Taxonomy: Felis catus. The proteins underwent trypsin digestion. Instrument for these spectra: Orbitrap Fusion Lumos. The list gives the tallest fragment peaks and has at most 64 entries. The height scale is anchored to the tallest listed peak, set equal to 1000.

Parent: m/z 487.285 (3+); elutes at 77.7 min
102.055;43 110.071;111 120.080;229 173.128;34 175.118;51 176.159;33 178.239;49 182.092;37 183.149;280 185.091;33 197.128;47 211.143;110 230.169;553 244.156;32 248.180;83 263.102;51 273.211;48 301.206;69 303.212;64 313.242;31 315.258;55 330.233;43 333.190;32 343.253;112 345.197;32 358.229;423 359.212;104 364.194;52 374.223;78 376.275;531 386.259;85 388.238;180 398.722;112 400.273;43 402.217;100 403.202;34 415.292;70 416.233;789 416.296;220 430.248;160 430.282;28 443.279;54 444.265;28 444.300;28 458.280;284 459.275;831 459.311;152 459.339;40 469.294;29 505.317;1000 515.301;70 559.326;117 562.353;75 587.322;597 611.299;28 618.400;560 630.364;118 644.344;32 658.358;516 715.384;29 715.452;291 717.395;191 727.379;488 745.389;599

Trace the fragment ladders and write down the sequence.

Precursor: m/z 487.285; charge: 3+; neutral mass: 1458.833 Da.

y ladder from the C-terminus, baseline water + proton = 19.018:
y1 376.275: +357.257 = K(+229.16)
y2 505.317: +129.042 = E
y3 618.400: +113.083 = L/I
y4 715.452: +97.052 = P
Subtract the last y ion from the whole peptide (MH+): 744.39 = a gap, left open

b fragments, read from the N-terminus, starting with one proton (1.007):
b1 343.253: +342.246 = L/I with the terminal +229.16
b2 458.280: +115.027 = D
b3 587.322: +129.042 = E
b4 658.358: +71.036 = A
b5 745.389: +87.031 = S

The matched peptide is (tmt)-IDEASPLEK(tmt), calculated mass 1458.834 Da. The ladders do not distinguish L from I.

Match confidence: 99%
Ions assigned:
102.055: imm. E
183.149: internal-PL-CO
185.091: internal-SP
211.143: internal-PL
230.169: cleaved tag
244.156: y2-H2O(2+)
315.258: a1
343.253: b1
358.229: y4(2+)
376.275: y1
430.282: a2
458.280: b2
505.317: y2
559.326: a3
587.322: b3
618.400: y3
630.364: a4
658.358: b4
715.452: y4
717.395: a5
727.379: b5-H2O
745.389: b5